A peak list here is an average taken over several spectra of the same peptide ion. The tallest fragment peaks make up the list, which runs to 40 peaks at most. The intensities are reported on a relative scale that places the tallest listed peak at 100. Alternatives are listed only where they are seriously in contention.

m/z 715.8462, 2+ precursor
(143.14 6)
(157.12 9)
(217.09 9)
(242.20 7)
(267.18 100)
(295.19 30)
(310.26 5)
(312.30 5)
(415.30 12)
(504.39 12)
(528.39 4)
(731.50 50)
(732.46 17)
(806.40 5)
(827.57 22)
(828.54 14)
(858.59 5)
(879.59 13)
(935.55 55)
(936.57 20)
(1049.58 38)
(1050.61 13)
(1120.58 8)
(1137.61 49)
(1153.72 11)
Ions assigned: 157.12 (y1-18); 267.18 (a2); 295.19 (b2); 415.30 (y3-17); 731.50 (y6); 732.46 (y6 13C); 935.55 (y8); 936.57 (y8 13C); 1049.58 (y9); 1050.61 (y9 13C)
Peptide matches:
  FFSNGFDLAWAR - 90%
Elemental formula: C69H91N17O17
Calculated mass: 1429.6779 Da
Bond coverage: 4 of 11
Stretches of unproven order: G5-F6, D7-R12

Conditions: The material is from Zea mays. MS2 fragmentation method: HCD. Fragment m/z values are accurate only to about 0.5.